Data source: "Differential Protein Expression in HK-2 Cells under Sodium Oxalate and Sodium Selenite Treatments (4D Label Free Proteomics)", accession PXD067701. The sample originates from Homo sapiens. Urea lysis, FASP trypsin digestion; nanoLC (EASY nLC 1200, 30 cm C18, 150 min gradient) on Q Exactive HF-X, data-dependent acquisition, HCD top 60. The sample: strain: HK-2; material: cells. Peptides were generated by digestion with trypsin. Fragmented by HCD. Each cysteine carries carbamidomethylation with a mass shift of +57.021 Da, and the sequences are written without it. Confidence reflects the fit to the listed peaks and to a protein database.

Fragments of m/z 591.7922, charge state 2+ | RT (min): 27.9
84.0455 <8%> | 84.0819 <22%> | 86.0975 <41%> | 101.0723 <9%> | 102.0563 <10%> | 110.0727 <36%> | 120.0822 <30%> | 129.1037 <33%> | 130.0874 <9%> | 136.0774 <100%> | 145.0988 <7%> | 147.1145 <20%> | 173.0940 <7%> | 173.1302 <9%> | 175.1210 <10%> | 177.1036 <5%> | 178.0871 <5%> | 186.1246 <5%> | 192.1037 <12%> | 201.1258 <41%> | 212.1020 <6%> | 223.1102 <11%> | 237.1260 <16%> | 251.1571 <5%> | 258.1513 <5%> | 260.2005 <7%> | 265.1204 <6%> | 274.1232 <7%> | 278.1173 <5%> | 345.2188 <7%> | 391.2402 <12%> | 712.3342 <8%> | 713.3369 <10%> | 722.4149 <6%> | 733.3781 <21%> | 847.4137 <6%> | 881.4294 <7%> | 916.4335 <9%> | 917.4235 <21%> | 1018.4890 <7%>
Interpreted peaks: 147.1145 y1, 391.2402 y3, 733.3781 y6, 173.0940 b2, 129.1037 y1-H2O, 130.0874 y1-NH3, 145.0988 a2, 84.0819 immonium K-NH3, 120.0822 immonium F, 136.0774 immonium Y
Rank 1: ATYNPNMPFK (probable)
Precursor mass error: +13.4 ppm
Cleavages seen: 4 of 9
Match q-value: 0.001
Source protein: Cell division cycle and apoptosis regulator protein 1 (CCAR1, Q8IX12)
Protein positions: 190-199
Protein's organism: Homo sapiens
Neutral mass: 1181.570 Da
Specificity: one end was not made by the enzyme